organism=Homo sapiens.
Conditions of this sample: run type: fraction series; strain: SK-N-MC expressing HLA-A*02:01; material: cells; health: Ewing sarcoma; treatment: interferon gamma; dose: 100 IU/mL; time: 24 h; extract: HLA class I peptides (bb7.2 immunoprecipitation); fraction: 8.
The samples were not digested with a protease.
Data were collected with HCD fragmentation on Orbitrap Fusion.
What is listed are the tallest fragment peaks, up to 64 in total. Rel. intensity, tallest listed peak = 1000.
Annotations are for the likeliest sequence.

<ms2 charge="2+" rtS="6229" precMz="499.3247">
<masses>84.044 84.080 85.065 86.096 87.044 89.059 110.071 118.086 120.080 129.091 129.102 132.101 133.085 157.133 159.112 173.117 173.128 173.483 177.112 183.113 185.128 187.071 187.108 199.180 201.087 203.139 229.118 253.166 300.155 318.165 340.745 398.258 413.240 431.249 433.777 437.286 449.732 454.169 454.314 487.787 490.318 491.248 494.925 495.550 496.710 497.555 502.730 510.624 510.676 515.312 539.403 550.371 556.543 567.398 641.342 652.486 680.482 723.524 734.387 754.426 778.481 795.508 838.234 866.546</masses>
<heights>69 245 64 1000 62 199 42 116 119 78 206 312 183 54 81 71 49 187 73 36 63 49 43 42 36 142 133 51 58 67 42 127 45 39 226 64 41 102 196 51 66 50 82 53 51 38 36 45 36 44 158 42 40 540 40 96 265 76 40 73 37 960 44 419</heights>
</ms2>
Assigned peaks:
- y1 +L, 132.10
- y2 +A, 203.14
- y3 +D, 318.17
- y4 +L, 431.25
- b4, 454.31
- b5 +L, 567.40
- b6 +L, 680.48
- b6(2+), 340.75
- b7 +D, 795.51
- b7(2+), 398.26
- b8 +A, 866.55
- b8(2+), 433.78
- y2-H2O, 185.13
- y3-H2O, 300.16
- y4-H2O, 413.24
- b2-NH3, 253.17
- b4-NH3, 437.29
- b5-NH3, 550.37
- b7-NH3, 778.48
- a5, 539.40
- a6, 652.49
- prec-H2O(2+), 490.32
- internal DA, 187.07
- internal LD, 229.12
- immonium L/I, 86.10
Peptide matches: {"RLLALLDAL": "firm, 99%"}
Modifications: none; Monoisotopic mass: 996.6332 Da; Mass error: +1.7 ppm; Protein's organism: Homo sapiens; Stretches of unproven order: R1-A4